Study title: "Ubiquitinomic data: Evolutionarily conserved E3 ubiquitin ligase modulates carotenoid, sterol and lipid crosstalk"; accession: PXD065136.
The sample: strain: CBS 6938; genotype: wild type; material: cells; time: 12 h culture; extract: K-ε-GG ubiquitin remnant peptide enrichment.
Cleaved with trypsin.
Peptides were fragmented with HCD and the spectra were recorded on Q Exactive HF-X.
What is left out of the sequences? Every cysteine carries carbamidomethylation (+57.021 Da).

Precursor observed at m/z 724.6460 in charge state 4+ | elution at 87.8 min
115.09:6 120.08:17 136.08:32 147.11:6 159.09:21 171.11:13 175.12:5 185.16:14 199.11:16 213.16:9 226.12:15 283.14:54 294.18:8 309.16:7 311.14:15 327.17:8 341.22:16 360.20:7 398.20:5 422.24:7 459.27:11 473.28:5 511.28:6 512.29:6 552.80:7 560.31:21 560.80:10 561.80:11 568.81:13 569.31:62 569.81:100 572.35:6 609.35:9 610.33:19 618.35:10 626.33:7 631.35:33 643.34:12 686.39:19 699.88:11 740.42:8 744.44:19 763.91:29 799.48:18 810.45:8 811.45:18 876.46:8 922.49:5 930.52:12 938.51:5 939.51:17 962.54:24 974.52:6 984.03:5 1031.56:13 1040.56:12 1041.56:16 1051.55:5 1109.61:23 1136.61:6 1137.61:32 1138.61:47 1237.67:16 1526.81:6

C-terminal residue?
Residue: arginine (R).

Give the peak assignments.
120.08	immonium F
136.08	immonium Y
159.09	immonium W
175.12	y1
185.16	a2
213.16	b2
360.20	y3
473.28	y4
511.28	b9++
552.80	b10-H2O++
560.31	y5
561.80	b10++
609.35	b11-H2O++
618.35	b11++
626.33	PQITW internal
631.35	y6
699.88	b12++
744.44	y7
763.91	b13++
876.46	b15++
930.52	y8
974.52	b17-H2O++
1031.56	y9
1526.81	b13

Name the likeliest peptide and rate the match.
LVRPSSPHFTIYQPQITWLASIANR
Match confidence: 0.99
Next best: nothing close
Probably mixed in: IVQFYLNLGNIR, 2+, precursor 725.41. Ions: b3 341.22, y4 459.27, y5 572.35, y6 686.39, y7 799.48, y8 962.54, y9 1109.61, y10 1237.67